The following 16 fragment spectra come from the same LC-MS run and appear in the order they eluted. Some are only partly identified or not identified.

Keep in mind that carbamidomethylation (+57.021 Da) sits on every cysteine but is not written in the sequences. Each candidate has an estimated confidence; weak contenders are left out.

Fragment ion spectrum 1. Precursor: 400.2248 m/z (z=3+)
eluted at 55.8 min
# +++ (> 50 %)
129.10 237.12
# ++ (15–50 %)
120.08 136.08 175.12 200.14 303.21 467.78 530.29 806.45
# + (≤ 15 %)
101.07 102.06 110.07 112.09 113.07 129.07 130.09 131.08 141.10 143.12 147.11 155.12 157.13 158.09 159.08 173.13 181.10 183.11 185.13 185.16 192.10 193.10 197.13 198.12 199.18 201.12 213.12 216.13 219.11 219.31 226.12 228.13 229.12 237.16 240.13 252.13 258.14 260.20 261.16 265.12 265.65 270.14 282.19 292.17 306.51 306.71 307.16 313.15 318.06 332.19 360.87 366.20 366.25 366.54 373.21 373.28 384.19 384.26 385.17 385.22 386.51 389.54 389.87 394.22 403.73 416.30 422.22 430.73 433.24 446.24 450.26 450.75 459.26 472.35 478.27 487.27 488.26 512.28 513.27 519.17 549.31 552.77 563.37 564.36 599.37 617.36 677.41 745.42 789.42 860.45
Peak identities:
102.06 immonium E
112.09 immonium R-NH3
120.08 immonium F
136.08 immonium Y
158.09 y1-NH3
175.12 y1
200.14 y3-NH3^2
237.12 a2
240.13 int(KE-H2O)
258.14 int(KE)
265.12 b2
282.19 y4^2
292.17 int(YK)
303.21 y2
366.54 y8^3
394.22 precursor-H2O^3
403.73 y6^2
416.30 y3
459.26 y7-NH3^2
467.78 y7^2
549.31 y8^2
563.37 y4
677.41 y5
789.42 y6-NH3
806.45 y6
Rank 1: TYKENFLKR [0.99]
Formula: C55H87N15O15
Organism: Homo sapiens
Measured neutral mass: 1197.653 Da
Order not shown by the fragments: none

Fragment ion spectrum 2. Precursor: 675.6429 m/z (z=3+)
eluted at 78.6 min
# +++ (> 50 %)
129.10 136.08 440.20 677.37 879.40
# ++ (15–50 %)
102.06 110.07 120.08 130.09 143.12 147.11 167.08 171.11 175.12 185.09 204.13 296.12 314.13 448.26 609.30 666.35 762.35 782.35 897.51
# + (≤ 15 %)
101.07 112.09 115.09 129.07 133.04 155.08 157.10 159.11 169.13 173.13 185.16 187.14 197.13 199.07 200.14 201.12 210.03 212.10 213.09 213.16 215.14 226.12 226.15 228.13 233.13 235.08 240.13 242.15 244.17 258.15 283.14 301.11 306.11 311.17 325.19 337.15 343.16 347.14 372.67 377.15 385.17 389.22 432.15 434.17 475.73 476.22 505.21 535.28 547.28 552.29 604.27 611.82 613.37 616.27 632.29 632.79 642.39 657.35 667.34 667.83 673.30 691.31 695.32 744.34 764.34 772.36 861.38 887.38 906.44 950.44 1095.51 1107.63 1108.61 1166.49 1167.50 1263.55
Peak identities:
101.07 immonium Q
102.06 immonium E
120.08 immonium F
129.10 y1-H2O
130.09 y1-NH3
133.04 immonium C(cam)
143.12 a2
147.11 y1
171.11 b2
204.13 y2
240.13 b3-H2O
258.15 b3
296.12 int(PSE-H2O)
306.11 int(ASM(ox))
314.13 int(PSE)
343.16 int(SAPS)
347.14 int(M(ox)AQ)
377.15 int(ASM(ox)A)
385.17 int(APSE)
432.15 int(PSCS)
434.17 int(SM(ox)AQ)
440.20 y8^2
448.26 y4
475.73 y9^2
476.22 b5
604.27 b6
632.29 y12^2
632.79 y12^2 13C
673.30 b7-H2O
691.31 b7
695.32 y6
744.34 b8-H2O
762.35 b8
764.34 y7-H2O
782.35 y7
879.40 y8
950.44 y9
Rank 1: VASM(ox)AQSAPSEAPSCSPFGK [0.99]
Formula: C84H133N23O31S2
Organism: Homo sapiens
Measured neutral mass: 2023.907 Da
Order not shown by the fragments: V1-A2, M4-A5, P9-E11, C15-S16, P17-F18

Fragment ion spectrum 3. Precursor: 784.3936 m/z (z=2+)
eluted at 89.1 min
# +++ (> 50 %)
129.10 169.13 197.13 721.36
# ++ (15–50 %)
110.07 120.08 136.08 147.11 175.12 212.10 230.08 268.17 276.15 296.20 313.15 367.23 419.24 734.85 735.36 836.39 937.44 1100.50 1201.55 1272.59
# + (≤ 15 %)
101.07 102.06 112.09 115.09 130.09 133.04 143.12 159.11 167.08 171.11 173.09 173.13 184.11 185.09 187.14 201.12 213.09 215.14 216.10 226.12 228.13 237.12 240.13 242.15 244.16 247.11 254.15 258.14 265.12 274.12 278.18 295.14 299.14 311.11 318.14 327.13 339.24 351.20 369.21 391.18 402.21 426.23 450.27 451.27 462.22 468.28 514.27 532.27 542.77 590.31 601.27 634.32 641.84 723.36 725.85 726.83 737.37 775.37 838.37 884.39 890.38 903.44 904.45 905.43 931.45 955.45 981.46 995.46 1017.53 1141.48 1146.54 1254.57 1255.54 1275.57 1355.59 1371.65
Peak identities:
101.07 immonium Q
112.09 immonium R-NH3
120.08 immonium F
136.08 immonium Y
143.12 int(VA-CO)
169.13 a2
171.11 int(VA)
173.09 int(AT)
175.12 y1
197.13 b2
216.10 int(SQ)
226.12 int(QP)
237.12 int(TY-CO)
247.11 int(TY-H2O)
265.12 int(TY)
268.17 int(PVA)
278.18 b3-H2O
295.14 int(SQP-H2O)
296.20 b3
313.15 int(SQP)
339.24 a4
367.23 b4
369.21 int(PVAT)
402.21 y3-NH3
419.24 y3
450.27 b5-H2O
468.28 b5
721.36 y6
725.85 y13-H2O^2
734.85 y13^2
735.36 y13^2 13C
836.39 y7
937.44 y8
1100.50 y9
1201.55 y10
1254.57 y11-H2O
1272.59 y11
1371.65 y12
Rank 1: VPVATYTN(deam)SSQPFR [0.99]
Formula: C70H106N18O23
Organism: Homo sapiens
Measured neutral mass: 1566.773 Da
Order not shown by the fragments: S9-Q11, P12-F13

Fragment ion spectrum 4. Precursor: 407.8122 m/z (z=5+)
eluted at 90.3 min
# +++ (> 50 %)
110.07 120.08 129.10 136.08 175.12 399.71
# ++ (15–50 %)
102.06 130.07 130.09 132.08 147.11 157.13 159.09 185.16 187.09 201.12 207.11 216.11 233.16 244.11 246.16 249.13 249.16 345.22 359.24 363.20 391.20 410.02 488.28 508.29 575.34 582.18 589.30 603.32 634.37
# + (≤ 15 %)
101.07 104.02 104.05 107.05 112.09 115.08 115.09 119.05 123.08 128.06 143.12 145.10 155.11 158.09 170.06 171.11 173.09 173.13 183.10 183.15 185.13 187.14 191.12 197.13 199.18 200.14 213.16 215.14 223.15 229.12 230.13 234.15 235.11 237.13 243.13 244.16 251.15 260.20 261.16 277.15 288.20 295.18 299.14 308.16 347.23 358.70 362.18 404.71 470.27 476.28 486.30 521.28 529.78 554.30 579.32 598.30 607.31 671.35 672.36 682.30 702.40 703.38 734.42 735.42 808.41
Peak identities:
102.06 immonium E
110.07 immonium H
112.09 immonium R-NH3
136.08 immonium Y
158.09 y1-NH3
159.09 immonium W
175.12 y1
249.13 b2-NH3
288.20 y2
345.22 y3
404.71 y6^2
508.29 y4
529.78 y8^2
579.32 y9^2
671.35 y5
672.36 y10^2
808.41 y6
Rank 1: KHAEEPWVHLHYYGLR [0.99]
Formula: C96H135N27O23
Organism: Homo sapiens
Measured neutral mass: 2034.025 Da
Order not shown by the fragments: K1-P6, H9-L10

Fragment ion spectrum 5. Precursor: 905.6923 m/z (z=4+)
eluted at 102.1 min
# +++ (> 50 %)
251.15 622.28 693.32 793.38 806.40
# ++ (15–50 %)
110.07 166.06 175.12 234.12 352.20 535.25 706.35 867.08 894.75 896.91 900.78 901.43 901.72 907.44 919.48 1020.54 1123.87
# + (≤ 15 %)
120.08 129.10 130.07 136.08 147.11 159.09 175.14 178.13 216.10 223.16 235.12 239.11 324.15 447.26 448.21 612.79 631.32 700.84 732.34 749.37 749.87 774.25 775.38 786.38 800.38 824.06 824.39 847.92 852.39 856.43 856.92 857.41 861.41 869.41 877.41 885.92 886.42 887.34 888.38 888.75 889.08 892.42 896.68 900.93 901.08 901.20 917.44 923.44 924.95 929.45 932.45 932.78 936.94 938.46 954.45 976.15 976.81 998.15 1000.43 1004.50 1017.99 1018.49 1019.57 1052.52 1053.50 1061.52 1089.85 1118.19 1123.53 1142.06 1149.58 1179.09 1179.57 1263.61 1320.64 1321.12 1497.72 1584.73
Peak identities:
110.07 immonium H
120.08 immonium F
159.09 immonium W
175.12 y1
216.10 y4-NH3^2
223.16 a2
235.12 int(PH)
239.11 int(HT)
251.15 b2
324.15 int(HW)
352.20 b3
448.21 y4
535.25 y5
612.79 b10^2
622.28 y6
693.32 y7
700.84 y13^2
749.37 y14^2
749.87 y14^2 13C
806.40 y8
824.06 b20^3
824.39 b20^3 13C
847.92 b14-NH3^2
852.39 b7
856.43 b14^2
867.08 b21^3
877.41 y16-NH3^2
885.92 y16^2
886.42 y16^2 13C
900.93 precursor-H2O^4
901.20 precursor-NH3^4
919.48 y9
924.95 b15^2
938.46 b23^3
954.45 y17^2
976.15 b24^3
1017.99 b16^2
1018.49 b16^2 13C
1020.54 y10
1052.52 b17-H2O^2
1061.52 b17^2
1089.85 y28^3
1123.53 y29^3
1123.87 y29^3 13C
1149.58 y11
1263.61 y12
1320.64 b11-NH3
1497.72 y14
1584.73 y15
Rank 1: LHTFESHKDEIFQVHWSPHNETILASSGTDR at M+1 [0.90]
Formula: C160H236N46O51
Organism: Homo sapiens
Measured neutral mass: 3618.740 Da (M+1 peak)
Order not shown by the fragments: L1-H2, F4-H7, K8-E10, I11-V14, G28-D30

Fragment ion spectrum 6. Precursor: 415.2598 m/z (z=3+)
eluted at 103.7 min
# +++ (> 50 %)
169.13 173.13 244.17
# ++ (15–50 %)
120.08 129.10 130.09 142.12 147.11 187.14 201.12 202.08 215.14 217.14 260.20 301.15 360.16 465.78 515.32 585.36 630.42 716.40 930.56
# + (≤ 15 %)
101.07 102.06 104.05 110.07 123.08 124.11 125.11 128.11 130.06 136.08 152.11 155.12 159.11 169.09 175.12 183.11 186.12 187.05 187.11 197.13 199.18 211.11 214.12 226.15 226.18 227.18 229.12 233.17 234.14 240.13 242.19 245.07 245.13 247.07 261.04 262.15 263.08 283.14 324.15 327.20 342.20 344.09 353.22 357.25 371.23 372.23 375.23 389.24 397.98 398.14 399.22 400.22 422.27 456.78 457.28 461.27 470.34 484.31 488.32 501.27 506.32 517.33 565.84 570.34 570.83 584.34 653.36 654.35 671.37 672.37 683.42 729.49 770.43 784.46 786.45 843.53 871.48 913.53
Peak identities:
102.06 immonium E
129.10 y1-H2O
130.09 y1-NH3
147.11 y1
187.14 a2
197.13 b2-H2O
215.14 b2
242.19 y2-H2O
260.20 y2
283.14 int(VSN-H2O)
301.15 int(VSN)
327.20 int(NVL)
371.23 y3-H2O
389.24 y3
400.22 int(VSNV)
422.27 y7^2
456.78 y8-H2O^2
465.78 y8^2
484.31 int(LKEI)
506.32 y9-H2O^2
515.32 y9^2
517.33 y4
565.84 y10^2
630.42 y5
729.49 y6
843.53 y7
913.53 y8-NH3
930.56 y8
Rank 1: LTVSNVLKEIK [0.99]
Formula: C56H102N14O17
Organism: Homo sapiens
Measured neutral mass: 1242.758 Da
Order not shown by the fragments: none

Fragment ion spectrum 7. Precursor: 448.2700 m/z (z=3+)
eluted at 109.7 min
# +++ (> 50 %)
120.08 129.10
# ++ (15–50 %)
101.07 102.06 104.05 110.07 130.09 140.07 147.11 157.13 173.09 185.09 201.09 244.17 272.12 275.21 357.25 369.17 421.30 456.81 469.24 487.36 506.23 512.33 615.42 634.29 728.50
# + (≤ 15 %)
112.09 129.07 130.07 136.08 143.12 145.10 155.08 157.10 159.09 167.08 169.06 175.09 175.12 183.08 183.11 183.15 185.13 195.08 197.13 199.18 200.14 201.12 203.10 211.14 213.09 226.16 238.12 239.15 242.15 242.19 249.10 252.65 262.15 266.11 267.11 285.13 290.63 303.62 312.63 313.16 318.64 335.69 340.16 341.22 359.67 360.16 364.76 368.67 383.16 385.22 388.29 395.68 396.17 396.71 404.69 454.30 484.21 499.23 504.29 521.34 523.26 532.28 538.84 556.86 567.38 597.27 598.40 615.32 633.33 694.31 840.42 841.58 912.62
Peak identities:
101.07 immonium Q
102.06 a1
129.10 y1-H2O
130.09 y1-NH3
147.11 y1
203.10 a2
213.09 b2-H2O
272.12 int(AEA)
275.21 y2
341.22 int(LQV)
364.76 y6^2
388.29 y3
421.30 y7^2
454.30 int(LLQV)
456.81 y8^2
484.21 b5-H2O
487.36 y4
512.33 y9-H2O^2
521.34 y9^2
556.86 y10^2
598.40 y5-NH3
615.42 y5
728.50 y6
841.58 y7
912.62 y8
Rank 1: ETAEALLQVLKK [0.99]
Formula: C60H107N15O19
Organism: Homo sapiens
Measured neutral mass: 1341.788 Da
Order not shown by the fragments: E1-T2

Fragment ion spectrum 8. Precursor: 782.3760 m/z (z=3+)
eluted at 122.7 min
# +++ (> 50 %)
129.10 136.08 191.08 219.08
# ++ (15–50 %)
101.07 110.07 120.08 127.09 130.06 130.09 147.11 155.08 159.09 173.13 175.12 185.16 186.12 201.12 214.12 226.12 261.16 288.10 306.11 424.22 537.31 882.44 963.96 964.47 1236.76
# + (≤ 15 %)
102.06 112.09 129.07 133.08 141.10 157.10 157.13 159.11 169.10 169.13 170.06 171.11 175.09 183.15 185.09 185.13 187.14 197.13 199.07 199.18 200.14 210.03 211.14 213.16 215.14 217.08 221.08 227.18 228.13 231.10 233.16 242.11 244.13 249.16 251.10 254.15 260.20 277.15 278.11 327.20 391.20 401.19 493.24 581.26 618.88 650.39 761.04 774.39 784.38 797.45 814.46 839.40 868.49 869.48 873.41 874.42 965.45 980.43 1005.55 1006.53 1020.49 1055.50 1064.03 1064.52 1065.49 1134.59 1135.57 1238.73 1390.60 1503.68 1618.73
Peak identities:
102.06 immonium E
110.07 immonium H
120.08 immonium F
129.10 y1-H2O
130.09 y1-NH3
136.08 immonium Y
147.11 y1
155.08 b2-CH4SO
173.13 int(SI-CO)
191.08 a2
199.07 int(SE-H2O)
199.18 int(IL-CO)
200.14 int(NI-CO)
201.12 int(SI)
217.08 int(SE)
219.08 b2
227.18 int(IL)
228.13 int(NI)
242.11 b3-CH4SO
244.13 y2-NH3
249.16 int(IY-CO)
251.10 int(YS)
261.16 y2
277.15 int(IY)
278.11 a3
288.10 b3-H2O
306.11 b3
391.20 int(LYN)
401.19 b4-H2O
424.22 y3
537.31 y4
650.39 y5
761.04 precursor-CH4SO^3
774.39 y13^2
797.45 y6
868.49 y7
882.44 y15^2
963.96 y16^2
964.47 y16^2 13C
1005.55 y8
1020.49 y17^2
1055.50 y18-NH3^2
1064.03 y18^2
1064.52 y18^2 13C
1134.59 y9
Rank 1: M(ox)ASIYSEEGNIEHAFILYNK [0.99]
Formula: C105H157N25O34S
Organism: Homo sapiens
Measured neutral mass: 2344.106 Da
Order not shown by the fragments: M1-A2, S6-E7, E8-I11

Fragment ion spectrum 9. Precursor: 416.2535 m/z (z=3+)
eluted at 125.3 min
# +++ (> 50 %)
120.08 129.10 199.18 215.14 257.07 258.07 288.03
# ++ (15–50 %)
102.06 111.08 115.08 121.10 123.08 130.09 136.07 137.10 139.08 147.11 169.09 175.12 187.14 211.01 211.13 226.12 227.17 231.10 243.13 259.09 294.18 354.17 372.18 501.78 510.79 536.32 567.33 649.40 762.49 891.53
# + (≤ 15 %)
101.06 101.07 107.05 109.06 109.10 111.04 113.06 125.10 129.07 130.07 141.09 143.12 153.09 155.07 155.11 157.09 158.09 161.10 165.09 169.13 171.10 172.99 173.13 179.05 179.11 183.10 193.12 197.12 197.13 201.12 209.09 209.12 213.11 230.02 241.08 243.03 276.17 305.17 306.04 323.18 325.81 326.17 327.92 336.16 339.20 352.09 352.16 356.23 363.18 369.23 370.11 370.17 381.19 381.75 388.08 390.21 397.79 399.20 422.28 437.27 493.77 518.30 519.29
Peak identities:
102.06 immonium E
120.08 immonium F
129.10 y1-H2O
130.09 y1-NH3
147.11 y1
199.18 a2
227.17 b2
276.17 y2-H2O
294.18 y2
356.23 int(LNK)
372.18 int(LEE)
381.75 y6^2
390.21 int(NKF)
422.28 y3
437.27 y7-H2O^2
501.78 y8-H2O^2
510.79 y8^2
519.29 y4-NH3
536.32 y4
567.33 y9^2
649.40 y5
762.49 y6
891.53 y7
Rank 1: LLEELLNKFK [0.99]
Formula: C59H99N13O16
Organism: Homo sapiens
Measured neutral mass: 1245.739 Da
Order not shown by the fragments: none

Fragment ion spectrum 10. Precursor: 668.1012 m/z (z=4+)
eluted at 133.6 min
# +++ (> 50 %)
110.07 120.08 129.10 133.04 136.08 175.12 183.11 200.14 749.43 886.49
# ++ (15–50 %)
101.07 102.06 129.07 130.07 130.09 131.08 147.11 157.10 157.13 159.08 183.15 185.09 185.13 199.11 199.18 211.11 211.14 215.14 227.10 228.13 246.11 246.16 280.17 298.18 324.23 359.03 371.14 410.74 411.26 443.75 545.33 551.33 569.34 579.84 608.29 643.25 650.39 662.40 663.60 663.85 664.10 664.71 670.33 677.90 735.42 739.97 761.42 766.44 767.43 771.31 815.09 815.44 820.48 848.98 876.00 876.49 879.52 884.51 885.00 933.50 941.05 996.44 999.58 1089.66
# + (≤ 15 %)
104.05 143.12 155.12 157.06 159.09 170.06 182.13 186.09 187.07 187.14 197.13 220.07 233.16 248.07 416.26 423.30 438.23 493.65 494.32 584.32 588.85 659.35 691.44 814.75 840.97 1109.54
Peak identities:
101.07 a1
102.06 immonium E
110.07 immonium H
120.08 immonium F
133.04 immonium C(cam)
175.12 y1
200.14 a2
211.11 b2-NH3
228.13 b2
371.14 b3-NH3
416.26 y3
443.75 y7^2
643.25 b6-H2O
662.40 y5
663.60 precursor-H2O^4
663.85 precursor-NH3^4
664.10 precursor-NH3^4 13C
677.90 y11^2
735.42 y12^2
749.43 y6
761.42 y20^3
771.31 b7-H2O
848.98 y14^2
876.00 y15-NH3^2
884.51 y15^2
886.49 y7
941.05 y16^2
999.58 y8
Rank 1: QVCSGEQLANLDKNILHSFVQLR [0.99]
Formula: C115H189N35O36S
Organism: Homo sapiens
Measured neutral mass: 2668.376 Da
Order not shown by the fragments: Q1-V2, S4-Q7, N10-L11, K13-I15, F19-V20, Q21-L22

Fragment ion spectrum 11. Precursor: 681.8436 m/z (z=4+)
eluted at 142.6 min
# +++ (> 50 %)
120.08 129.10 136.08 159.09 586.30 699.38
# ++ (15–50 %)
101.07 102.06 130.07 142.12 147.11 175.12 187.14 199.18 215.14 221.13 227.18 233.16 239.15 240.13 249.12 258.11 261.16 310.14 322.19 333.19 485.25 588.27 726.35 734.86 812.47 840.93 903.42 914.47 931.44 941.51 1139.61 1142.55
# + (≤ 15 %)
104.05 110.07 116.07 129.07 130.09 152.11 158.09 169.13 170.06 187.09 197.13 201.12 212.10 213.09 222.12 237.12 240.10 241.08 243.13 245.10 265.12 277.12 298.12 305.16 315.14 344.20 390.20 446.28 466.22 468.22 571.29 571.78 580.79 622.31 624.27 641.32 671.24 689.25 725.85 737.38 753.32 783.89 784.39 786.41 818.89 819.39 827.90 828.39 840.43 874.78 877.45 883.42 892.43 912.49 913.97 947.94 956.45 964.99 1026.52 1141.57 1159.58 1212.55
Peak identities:
101.07 a1
102.06 immonium E
120.08 b2-H2O^2
136.08 immonium Y
158.09 y1-NH3
159.09 immonium W
175.12 y1
187.14 int(LT-CO)
197.13 int(LT-H2O)
199.18 int(IL-CO)
212.10 int(PN)
213.09 int(DP)
215.14 int(LT)
227.18 int(IL)
237.12 int(TY-CO)
239.15 b2-H2O
240.10 int(QE-H2O)
240.13 b2-NH3
243.13 int(EI)
258.11 int(QE)
265.12 int(TY)
305.16 y2-NH3
310.14 int(DPP)
315.14 int(WQ)
322.19 y2
468.22 y3-NH3
485.25 y3
571.29 b10-H2O^2
571.78 b10-NH3^2
586.30 y4
624.27 int(PPDWQ)
699.38 y5
725.85 b13-H2O^2
726.35 b13-NH3^2
734.86 b13^2
753.32 int(PPDWQE)
812.47 y6
818.89 b14-H2O^2
819.39 b14-NH3^2
827.90 b14^2
828.39 b14^2 13C
883.42 b15-NH3^2
912.49 b8-NH3
941.51 y7
947.94 b16-NH3^2
956.45 b16^2
1141.57 b10-H2O
1142.55 b10-NH3
1159.58 b10
Rank 1: QKPNLGKYDDPPDWQEILTYFR at M+1 [0.90]
Formula: C126H183N31O37
Organism: Homo sapiens
Measured neutral mass: 2723.345 Da (M+1 peak)
Order not shown by the fragments: Q1-D10, P11-D13

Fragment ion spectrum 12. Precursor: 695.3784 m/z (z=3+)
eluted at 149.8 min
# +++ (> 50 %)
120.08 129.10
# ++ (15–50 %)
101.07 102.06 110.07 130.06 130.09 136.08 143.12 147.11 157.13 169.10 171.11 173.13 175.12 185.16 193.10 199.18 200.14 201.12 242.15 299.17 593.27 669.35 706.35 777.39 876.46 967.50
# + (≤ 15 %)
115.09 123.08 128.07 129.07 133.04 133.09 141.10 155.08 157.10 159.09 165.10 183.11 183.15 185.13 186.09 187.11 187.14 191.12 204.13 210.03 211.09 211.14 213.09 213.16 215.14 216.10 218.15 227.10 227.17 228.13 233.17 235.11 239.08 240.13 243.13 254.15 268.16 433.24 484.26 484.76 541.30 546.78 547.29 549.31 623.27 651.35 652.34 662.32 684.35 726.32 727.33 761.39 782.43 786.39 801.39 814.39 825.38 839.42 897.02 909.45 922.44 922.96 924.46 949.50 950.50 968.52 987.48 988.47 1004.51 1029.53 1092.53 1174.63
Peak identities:
101.07 a1
102.06 immonium E
129.10 y1-H2O
130.09 y1-NH3
133.04 immonium C(cam)
147.11 y1
200.14 a2
201.12 y2-NH3
218.15 y2
228.13 b2
299.17 int(LQG)
433.24 y4
593.27 y5
651.35 b6-H2O
652.34 b6-NH3
669.35 b6
706.35 y6
777.39 y7
782.43 b7
876.46 y8
949.50 b9-H2O
950.50 b9-NH3
967.50 b9
987.48 y9-NH3
1004.51 y9
1174.63 y11
Rank 1: QVLQEALQGLQVALCSQAK [0.99]
Formula: C89H154N26O29S
Organism: Homo sapiens
Measured neutral mass: 2083.113 Da
Order not shown by the fragments: Q1-V2, L3-A6, S16-Q17

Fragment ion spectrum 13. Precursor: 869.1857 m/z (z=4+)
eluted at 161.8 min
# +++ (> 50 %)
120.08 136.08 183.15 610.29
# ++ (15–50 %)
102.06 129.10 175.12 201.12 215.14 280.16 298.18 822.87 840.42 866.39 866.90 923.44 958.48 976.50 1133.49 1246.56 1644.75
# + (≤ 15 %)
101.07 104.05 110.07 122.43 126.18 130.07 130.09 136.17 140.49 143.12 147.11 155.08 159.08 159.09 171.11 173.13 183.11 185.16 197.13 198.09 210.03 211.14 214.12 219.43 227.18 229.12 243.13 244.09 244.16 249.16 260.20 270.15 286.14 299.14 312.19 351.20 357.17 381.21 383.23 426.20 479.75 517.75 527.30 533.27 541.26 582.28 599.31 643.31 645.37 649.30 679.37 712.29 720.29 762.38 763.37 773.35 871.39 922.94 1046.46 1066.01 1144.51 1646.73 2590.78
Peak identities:
102.06 immonium E
104.05 immonium M
110.07 immonium H
129.10 y1-H2O
130.09 y1-NH3
136.08 immonium Y
147.11 y1
173.13 a2
183.11 b2-H2O
201.12 b2
244.09 int(AGD)
280.16 int(PIS-H2O)
286.14 int(GDL)
298.18 int(PIS)
312.19 int(ITP)
357.17 int(AGDL)
610.29 y6
649.30 b6
762.38 b7
763.37 y22^3
773.35 y7
866.39 y16^2
866.90 y16^2 13C
922.94 y17^2
958.48 b9-H2O
976.50 b9
1046.46 y9
1133.49 y10
1246.56 y11
1644.75 y15
Rank 1: VTTAM(ox)ELITPISAGDLLSPDSVLSCLYPGDHGK [0.90]
Formula: C151H245N37O52S2
Organism: Homo sapiens
Measured neutral mass: 3472.714 Da
Order not shown by the fragments: V1-T2, T3-E6, I8-T9, P10-I11, S12-L16, P19-V22, C25-L26, P28-G32

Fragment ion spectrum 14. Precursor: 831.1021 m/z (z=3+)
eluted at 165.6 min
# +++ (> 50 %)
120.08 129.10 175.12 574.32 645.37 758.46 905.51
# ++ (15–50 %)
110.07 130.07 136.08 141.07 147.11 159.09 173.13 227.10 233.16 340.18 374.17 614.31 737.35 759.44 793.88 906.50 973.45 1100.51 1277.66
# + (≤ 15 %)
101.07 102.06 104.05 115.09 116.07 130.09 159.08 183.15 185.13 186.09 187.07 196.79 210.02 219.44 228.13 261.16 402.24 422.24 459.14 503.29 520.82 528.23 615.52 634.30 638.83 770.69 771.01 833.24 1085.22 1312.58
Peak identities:
101.07 immonium Q
102.06 immonium E
120.08 immonium F
141.07 int(GT-H2O)
159.08 int(GT)
175.12 y1
185.13 int(IA)
228.13 int(LN)
233.16 int(LF-CO)
261.16 int(LF)
374.17 int(PFE)
402.24 y3
503.29 y4
574.32 y5
614.31 b6
645.37 y6
737.35 b13^2
758.46 y7
793.88 b14^2
905.51 y8
1100.51 b10
Rank 1: N(deam)GTLNIKQDDPFELFIAATNIR [0.80]; alternatively NGTLN(deam)IKQDDPFELFIAATNIR [0.10]
Organism: Homo sapiens
Measured neutral mass: 2490.284 Da

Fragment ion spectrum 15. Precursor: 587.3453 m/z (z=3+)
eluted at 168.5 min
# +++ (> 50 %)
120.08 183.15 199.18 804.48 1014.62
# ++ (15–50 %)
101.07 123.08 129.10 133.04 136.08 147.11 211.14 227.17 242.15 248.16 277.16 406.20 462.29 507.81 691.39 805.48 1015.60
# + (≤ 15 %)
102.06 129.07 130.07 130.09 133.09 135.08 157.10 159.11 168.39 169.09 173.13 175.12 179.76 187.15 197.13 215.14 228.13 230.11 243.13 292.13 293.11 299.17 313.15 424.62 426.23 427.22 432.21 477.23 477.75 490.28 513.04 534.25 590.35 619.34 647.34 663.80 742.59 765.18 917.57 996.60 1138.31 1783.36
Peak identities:
101.07 a2
129.07 b2
129.10 y1-H2O
130.09 y1-NH3
136.08 immonium Y
147.11 y1
242.15 b3
248.16 y2
406.20 int(LQ(deam)Y)
462.29 y4
507.81 y9^2
534.25 b5
590.35 y5
619.34 a6
647.34 b6
691.39 y6
804.48 y7
917.57 y8
996.60 y9-H2O
1014.62 y9
Rank 1: GALQ(deam)YLVPILTQTLTK [0.99]
Formula: C82H138N18O24
Organism: Homo sapiens
Measured neutral mass: 1759.014 Da
Order not shown by the fragments: G1-A2, Q4-Y5, T13-L14

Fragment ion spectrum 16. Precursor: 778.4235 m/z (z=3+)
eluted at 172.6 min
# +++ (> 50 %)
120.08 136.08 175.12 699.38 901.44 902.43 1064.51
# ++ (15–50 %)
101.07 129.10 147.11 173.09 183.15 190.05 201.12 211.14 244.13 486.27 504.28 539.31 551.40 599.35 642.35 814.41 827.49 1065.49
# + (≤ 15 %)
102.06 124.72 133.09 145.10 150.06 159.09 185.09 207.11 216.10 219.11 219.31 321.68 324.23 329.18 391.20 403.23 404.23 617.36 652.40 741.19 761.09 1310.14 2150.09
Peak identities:
101.07 immonium Q
102.06 immonium E
120.08 immonium F
136.08 immonium Y
145.10 a2
173.09 b2
175.12 y1
183.15 int(LP-CO)
201.12 int(LS)
211.14 int(LP)
216.10 int(SQ)
219.11 int(AF)
244.13 b3
321.68 y6^2
324.23 int(LLP)
329.18 int(LSQ)
391.20 b4
403.23 int(AAFL)
486.27 b5-H2O
504.28 b5
539.31 int(PILSQ)
599.35 b6-H2O
617.36 b6
642.35 y6
699.38 y7
814.41 y8
827.49 b8
901.44 y9
1064.51 y10
Rank 1: TAAFLLPILSQIYSDGPGEALR at M+1 [0.90]
Formula: C107H170N26O32
Organism: Homo sapiens
Measured neutral mass: 2332.249 Da (M+1 peak)
Order not shown by the fragments: T1-A2, P7-I8, L9-I12, P17-L21

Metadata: This one is from Homo sapiens. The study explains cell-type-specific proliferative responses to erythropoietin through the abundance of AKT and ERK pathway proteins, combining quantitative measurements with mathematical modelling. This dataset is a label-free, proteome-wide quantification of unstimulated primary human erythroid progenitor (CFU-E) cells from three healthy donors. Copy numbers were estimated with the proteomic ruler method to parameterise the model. The sample: strain: primary erythroid progenitor (CFU-E) cells; material: whole cell lysate; clinical group: healthy donor; treatment: unstimulated, growth factor deprived; method: label-free LC-MS/MS, Q Exactive. Digested with trypsin. Fragmentation | HCD.